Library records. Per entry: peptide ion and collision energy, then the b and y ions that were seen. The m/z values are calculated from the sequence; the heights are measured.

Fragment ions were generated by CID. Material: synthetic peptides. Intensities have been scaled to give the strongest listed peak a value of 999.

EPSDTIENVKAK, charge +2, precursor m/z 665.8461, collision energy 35
218.150; 100 <y(2)>
346.245; 200 <y(3)>
445.313; 100 <y(4)>
451.769; 200 <y(8)++>
509.282; 100 <y(9)++>
552.798; 500 <y(10)++>
559.356; 400 <y(5)>
601.325; 999 <y(11)++>
688.399; 799 <y(6)>
801.483; 400 <y(7)>
902.531; 599 <y(8)>

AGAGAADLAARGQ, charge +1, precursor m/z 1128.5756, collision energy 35
502.273; 30 <y(5)>
514.226; 10 <b(7)>
615.357; 999 <y(6)>
627.310; 30 <b(8)>
698.347; 40 <b(9)>
730.384; 50 <y(7)>
769.384; 30 <b(10)>
801.421; 20 <y(8)>
872.458; 20 <y(9)>
925.485; 280 <b(11)>
929.480; 40 <y(10)>
982.506; 180 <b(12)>
1000.517; 340 <y(11)>
1057.538; 10 <y(12)>

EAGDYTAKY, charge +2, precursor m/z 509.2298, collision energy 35
182.081; 999 <y(1)>
201.087; 45 <b(2)>
310.176; 561 <y(2)>
373.135; 22 <b(4)>
381.213; 573 <y(3)>
409.190; 281 <y(7)++>
418.693; 79 <b(8)++>
444.709; 22 <y(8)++>
482.261; 988 <y(4)>
536.199; 22 <b(5)>
637.246; 22 <b(6)>
645.324; 483 <y(5)>
708.284; 56 <b(7)>
760.351; 45 <y(6)>
817.373; 236 <y(7)>
836.378; 292 <b(8)>

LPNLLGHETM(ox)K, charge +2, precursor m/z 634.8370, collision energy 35
294.148; 27 <y(2)>
325.187; 189 <b(3)>
331.152; 54 <y(5)++>
395.196; 108 <y(3)>
438.271; 243 <b(4)>
488.267; 27 <b(9)++>
524.238; 135 <y(4)>
529.769; 243 <y(9)++>
551.355; 216 <b(5)>
561.784; 81 <b(10)++>
578.295; 999 <y(10)++>
608.377; 108 <b(6)>
661.297; 135 <y(5)>
718.319; 675 <y(6)>
745.436; 135 <b(7)>
831.403; 432 <y(7)>
874.478; 162 <b(8)>
944.487; 135 <y(8)>
975.526; 81 <b(9)>
1058.530; 189 <y(9)>
1122.561; 108 <b(10)>

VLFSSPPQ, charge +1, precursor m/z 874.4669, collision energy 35
244.129; 10 <y(2)>
341.182; 999 <y(3)>
428.214; 70 <y(4)>
447.260; 10 <b(4)>
515.246; 20 <y(5)>
631.345; 50 <b(6)>
662.314; 90 <y(6)>
728.398; 20 <b(7)>

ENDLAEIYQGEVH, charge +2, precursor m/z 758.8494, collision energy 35
255.145; 40 <y(2)>
359.120; 40 <b(3)>
384.188; 20 <y(3)>
423.211; 90 <y(7)++>
441.209; 310 <y(4)>
472.204; 70 <b(4)>
523.251; 20 <y(9)++>
543.241; 150 <b(5)>
569.268; 130 <y(5)>
637.307; 70 <y(11)++>
672.284; 160 <b(6)>
694.328; 20 <y(12)++>
732.331; 999 <y(6)>
785.368; 220 <b(7)>
845.415; 440 <y(7)>
948.431; 80 <b(8)>
974.458; 589 <y(8)>
1045.495; 440 <y(9)>
1076.490; 110 <b(9)>
1133.511; 30 <b(10)>
1158.579; 90 <y(10)>
1262.554; 30 <b(11)>
1273.606; 50 <y(11)>
1361.622; 190 <b(12)>

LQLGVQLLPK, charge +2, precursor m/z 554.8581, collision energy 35
242.150; 400 <b(2)>
244.166; 200 <y(2)>
355.234; 130 <b(3)>
357.250; 80 <y(3)>
412.255; 20 <b(4)>
434.287; 30 <y(8)++>
470.334; 40 <y(4)>
498.316; 80 <y(9)++>
511.324; 80 <b(5)>
598.392; 130 <y(5)>
639.382; 20 <b(6)>
697.461; 60 <y(6)>
752.466; 80 <b(7)>
754.482; 500 <y(7)>
865.551; 300 <b(8)>
867.566; 999 <y(8)>
962.603; 10 <b(9)>

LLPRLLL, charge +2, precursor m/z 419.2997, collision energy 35
132.102; 210 <y(1)>
227.175; 90 <b(2)>
245.186; 370 <y(2)>
297.210; 70 <b(5)++>
306.216; 80 <y(5)++>
353.752; 579 <b(6)++>
358.270; 10 <y(3)>
362.758; 280 <y(6)++>
480.329; 70 <b(4)>
593.413; 849 <b(5)>
611.424; 90 <y(5)>
706.497; 999 <b(6)>
724.508; 220 <y(6)>

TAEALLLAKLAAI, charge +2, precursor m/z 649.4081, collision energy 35
203.139; 110 <y(2)>
274.176; 20 <y(3)>
387.260; 50 <y(4)>
456.282; 20 <b(9)++>
486.256; 60 <b(5)>
512.824; 80 <b(10)++>
515.355; 210 <y(5)>
548.342; 430 <b(11)++>
583.861; 999 <b(12)++>
586.392; 220 <y(6)>
599.340; 120 <b(6)>
699.476; 130 <y(7)>
712.424; 170 <b(7)>
783.461; 190 <b(8)>
812.560; 90 <y(8)>
911.556; 100 <b(9)>
925.644; 30 <y(9)>
1024.640; 120 <b(10)>
1095.677; 679 <b(11)>
1166.714; 180 <b(12)>

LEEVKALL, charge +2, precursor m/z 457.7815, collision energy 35
132.102; 64 <y(1)>
243.134; 516 <b(2)>
245.186; 644 <y(2)>
335.692; 32 <b(6)++>
372.177; 129 <b(3)>
392.234; 516 <b(7)++>
401.239; 193 <y(7)++>
444.318; 129 <y(4)>
471.245; 32 <b(4)>
543.386; 258 <y(5)>
670.377; 129 <b(6)>
672.429; 999 <y(6)>
783.461; 387 <b(7)>
801.472; 97 <y(7)>

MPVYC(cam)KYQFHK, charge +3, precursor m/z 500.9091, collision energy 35
229.101; 20 <b(2)>
328.169; 40 <b(3)>
361.685; 30 <y(5)++>
491.232; 100 <b(4)>
559.299; 10 <y(4)>
587.279; 110 <y(8)++>
636.813; 230 <y(9)++>
677.807; 70 <b(10)++>
685.340; 999 <y(10)++>